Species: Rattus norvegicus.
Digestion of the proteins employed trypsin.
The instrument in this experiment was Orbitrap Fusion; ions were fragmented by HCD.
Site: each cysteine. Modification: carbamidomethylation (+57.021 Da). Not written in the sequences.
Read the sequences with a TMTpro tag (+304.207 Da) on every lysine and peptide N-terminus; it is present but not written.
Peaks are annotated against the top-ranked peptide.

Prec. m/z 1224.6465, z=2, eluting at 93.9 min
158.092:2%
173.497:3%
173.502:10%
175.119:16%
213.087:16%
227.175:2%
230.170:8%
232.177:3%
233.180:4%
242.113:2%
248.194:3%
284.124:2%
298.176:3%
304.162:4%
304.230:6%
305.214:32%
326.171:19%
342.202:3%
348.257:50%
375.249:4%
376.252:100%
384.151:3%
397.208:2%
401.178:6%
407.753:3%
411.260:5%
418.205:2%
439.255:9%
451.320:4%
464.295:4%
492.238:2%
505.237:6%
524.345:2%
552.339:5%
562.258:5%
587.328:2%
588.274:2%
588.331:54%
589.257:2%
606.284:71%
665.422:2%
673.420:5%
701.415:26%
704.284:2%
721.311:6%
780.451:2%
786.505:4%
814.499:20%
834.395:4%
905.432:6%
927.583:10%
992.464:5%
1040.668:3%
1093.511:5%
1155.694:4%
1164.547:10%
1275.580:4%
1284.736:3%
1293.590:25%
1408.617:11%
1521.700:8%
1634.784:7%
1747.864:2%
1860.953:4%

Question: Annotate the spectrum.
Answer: 175.119: y1 +R; 304.162: y2 +E; 418.205: y3 +N; 505.237: y4 +S; 606.284: y5 +T; 721.311: y6 +D; 834.395: y7 +L; 905.432: y8 +A; 992.464: y9 +S; 1093.511: y10 +T; 1164.547: y11 +A; 1293.590: y12 +E; 1408.617: y13 +D; 1521.700: y14 +L; 1634.784: y15 +L; 1747.864: y16 +I; 1860.953: y17 +I; 376.252: b1 +A; 588.331: b3 +PD; 701.415: b4 +I; 814.499: b5 +I; 927.583: b6 +L; 1040.668: b7 +L; 1155.694: b8 +D; 1284.736: b9 +E; 158.092: y1-NH3; 401.178: y3-NH3; 588.274: y5-H2O; 589.257: y5-NH3; 704.284: y6-NH3; 1275.580: y12-H2O; 348.257: a1; 673.420: a4; 786.505: a5; 213.087: int PD; 227.175: int II; 326.171: int PDI; 342.202: int DII; 439.255: int PDII; 552.339: int PDIIL; 665.422: int PDIILL; 305.214: cleaved tag

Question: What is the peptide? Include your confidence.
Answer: APDIILLDEATSALDTSNER (prob. 99%)

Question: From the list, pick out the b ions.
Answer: b1, b3, b4, b5, b6, b7, b8 and b9.